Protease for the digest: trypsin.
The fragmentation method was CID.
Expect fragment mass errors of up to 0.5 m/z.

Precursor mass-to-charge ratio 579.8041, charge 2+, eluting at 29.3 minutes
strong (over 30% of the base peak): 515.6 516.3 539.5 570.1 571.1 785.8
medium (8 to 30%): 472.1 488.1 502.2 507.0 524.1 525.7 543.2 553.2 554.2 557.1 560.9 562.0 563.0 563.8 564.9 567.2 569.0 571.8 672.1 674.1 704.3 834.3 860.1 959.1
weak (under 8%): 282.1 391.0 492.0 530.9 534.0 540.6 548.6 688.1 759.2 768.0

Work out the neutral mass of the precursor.
Multiplying (m/z − 1.00728) by 2 gives a neutral mass of 1157.594 Da.

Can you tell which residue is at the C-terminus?
Lysine, symbol K.

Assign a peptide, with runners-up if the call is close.
* GAPVTQLTEDK - 0.98

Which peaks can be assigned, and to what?
y3 391.0, y4 492.0, y9++ 515.6, p-H2O++ 571.1, y7 834.3

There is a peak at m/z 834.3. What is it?
At m/z 834.3: y7, corresponding to the last 7 residues (TQLTEDK), charge 1+.

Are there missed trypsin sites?
No missed cleavages.